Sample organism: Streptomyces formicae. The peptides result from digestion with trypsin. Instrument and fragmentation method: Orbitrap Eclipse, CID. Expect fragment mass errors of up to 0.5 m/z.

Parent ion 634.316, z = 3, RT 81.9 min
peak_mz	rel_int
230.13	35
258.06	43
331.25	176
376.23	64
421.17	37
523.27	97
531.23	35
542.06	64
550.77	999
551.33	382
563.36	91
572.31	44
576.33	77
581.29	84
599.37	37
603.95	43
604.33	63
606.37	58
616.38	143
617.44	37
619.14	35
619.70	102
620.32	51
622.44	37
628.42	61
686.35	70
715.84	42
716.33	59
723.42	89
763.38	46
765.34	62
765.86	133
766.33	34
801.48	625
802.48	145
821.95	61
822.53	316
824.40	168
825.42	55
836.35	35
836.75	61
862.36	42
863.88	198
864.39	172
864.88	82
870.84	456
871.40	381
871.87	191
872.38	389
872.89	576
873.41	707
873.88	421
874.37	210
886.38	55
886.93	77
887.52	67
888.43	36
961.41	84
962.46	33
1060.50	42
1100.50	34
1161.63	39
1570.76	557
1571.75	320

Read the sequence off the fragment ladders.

Taking the precursor at m/z 634.316 with its charge of 3+, we get a neutral mass of 1899.926 Da.

b ions: N-terminus first, starting mass one proton (1.007):
b1 376.23: +375.22 = A with the terminal +304.21
b2 523.27: +147.04 = F
b3 686.35: +163.08 = Y
b4 801.48: +115.13 = D
b5 961.41: +159.93 = C(+57.02)
b6 1060.50: +99.09 = V
b7 1161.63: +101.13 = T
b? 1570.76: +409.13 = a gap that this step does not resolve
Between the last b ion and the whole peptide (MH+ - H2O): 312.16 = a gap consistent with R + R

That gives (+304.21)-AFYDC(+57.02)VT<409.13><312.16>; these steps do not settle the rest.

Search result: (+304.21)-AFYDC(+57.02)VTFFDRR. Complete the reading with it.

FFD accounts for the 409.13 gap (calc. 409.164).
RR accounts for the 312.16 gap (calc. 312.202).
The whole peptide comes to 1899.926 Da, against 1899.926 measured.

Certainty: confident
Peaks accounted for:
331.25 → y2+
376.23 → b1+
421.17 → y6++
523.27 → b2+
550.77 → y8++
572.31 → b7-H2O++
576.33 → y4-NH3+
581.29 → b7++
599.37 → y9-H2O++
628.42 → p-H2O+++
686.35 → b3+
723.42 → y5-NH3+
763.38 → y11++
801.48 → b4+
802.48 → b4+ iso1
824.40 → y6-NH3+
825.42 → y6-NH3+ iso1
863.88 → b11++
961.41 → b5+
962.46 → b5+ iso1
1060.50 → b6+
1100.50 → y8+
1161.63 → b7+
1570.76 → b10+
1571.75 → b10+ iso1